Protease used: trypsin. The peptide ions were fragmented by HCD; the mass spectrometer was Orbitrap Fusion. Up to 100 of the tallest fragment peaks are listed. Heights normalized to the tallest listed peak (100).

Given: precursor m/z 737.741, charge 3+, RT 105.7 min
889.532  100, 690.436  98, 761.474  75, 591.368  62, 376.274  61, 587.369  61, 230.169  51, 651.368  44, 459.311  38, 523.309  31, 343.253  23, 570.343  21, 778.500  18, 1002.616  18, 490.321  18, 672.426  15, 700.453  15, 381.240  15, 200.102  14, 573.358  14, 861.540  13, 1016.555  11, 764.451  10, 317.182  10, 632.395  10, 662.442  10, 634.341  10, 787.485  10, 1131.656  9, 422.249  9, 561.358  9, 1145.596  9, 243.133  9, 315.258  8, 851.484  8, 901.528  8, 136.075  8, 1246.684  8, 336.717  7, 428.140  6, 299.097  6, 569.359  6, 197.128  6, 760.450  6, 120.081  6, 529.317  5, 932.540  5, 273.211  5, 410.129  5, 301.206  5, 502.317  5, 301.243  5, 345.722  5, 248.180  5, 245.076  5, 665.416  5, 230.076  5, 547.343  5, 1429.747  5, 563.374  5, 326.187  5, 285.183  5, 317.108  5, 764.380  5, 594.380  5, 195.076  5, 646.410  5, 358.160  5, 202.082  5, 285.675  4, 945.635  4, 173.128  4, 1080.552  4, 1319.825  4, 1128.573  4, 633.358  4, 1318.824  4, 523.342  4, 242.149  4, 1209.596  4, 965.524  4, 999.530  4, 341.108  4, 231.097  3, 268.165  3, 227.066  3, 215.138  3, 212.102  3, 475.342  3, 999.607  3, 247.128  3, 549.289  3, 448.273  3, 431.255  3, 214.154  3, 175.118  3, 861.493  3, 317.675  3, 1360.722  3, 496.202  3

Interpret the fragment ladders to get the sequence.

Taking the precursor at m/z 737.741 with its charge of 3+, we get a neutral mass of 2210.201 Da.

From the C-terminus, the y series, with water plus one proton (19.018) as its origin:
y1 376.274: +357.256 = K(+229.16)
y2 523.309: +147.035 = M(+15.99)
y3 651.368: +128.059 = Q
y4 764.451: +113.083 = L/I
y5 851.484: +87.033 = S
y6 965.524: +114.040 = N
y7 1080.552: +115.028 = D
y8 1209.596: +129.044 = E
Beyond the last y ion, up to the whole peptide (MH+): 1001.61 = unidentified residues

Here is the b series, read from the N-terminus and starting from a proton (1.007):
b1 343.253: +342.246 = L/I with the terminal +229.16
b2 490.321: +147.068 = F
b3 591.368: +101.047 = T
b4 690.436: +99.068 = V
b5 761.474: +71.038 = A
b6 889.532: +128.058 = Q
b7 1002.616: +113.084 = L/I
b8 1131.656: +129.040 = E
b9 1246.684: +115.028 = D
b10 1360.722: +114.038 = N

Assigned peptide (+229.16)-IFTVAQIEDNSIQM(+15.99)K(+229.16), theoretical mass 2210.202 Da. The masses do not tell L from I, so that choice is not read from the ladders.

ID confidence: firm
Fragment annotation:
* 376.27 = y1
* 523.31 = y2
* 651.37 = y3
* 326.19 = y3²⁺
* 764.45 = y4
* 851.48 = y5
* 965.52 = y6
* 1080.55 = y7
* 1209.60 = y8
* 343.25 = b1
* 490.32 = b2
* 591.37 = b3
* 690.44 = b4
* 761.47 = b5
* 889.53 = b6
* 1002.62 = b7
* 1131.66 = b8
* 1246.68 = b9
* 1360.72 = b10
* 459.31 = y2-CH4SO
* 587.37 = y3-CH4SO
* 633.36 = y3-H2O
* 634.34 = y3-NH3
* 317.68 = y3-NH3²⁺
* 700.45 = y4-CH4SO
* 787.49 = y5-CH4SO
* 901.53 = y6-CH4SO
* 1016.56 = y7-CH4SO
* 1145.60 = y8-CH4SO
* 573.36 = b3-H2O
* 672.43 = b4-H2O
* 1429.75 = b11-H2O
* 315.26 = a1
* 563.37 = a3
* 662.44 = a4
* 861.54 = a6
* 200.10 = internal-AQ
* 202.08 = internal-NS
* 214.15 = internal-QI-CO
* 215.14 = internal-IE-CO
* 227.07 = internal-ED-H2O
* 230.08 = internal-DN
* 242.15 = internal-QI
* 243.13 = internal-IE
* 245.08 = internal-ED
* 299.10 = internal-DNS-H2O
* 317.11 = internal-DNS
* 358.16 = internal-IED
* 120.08 = Imm-F
* 230.17 = intact tag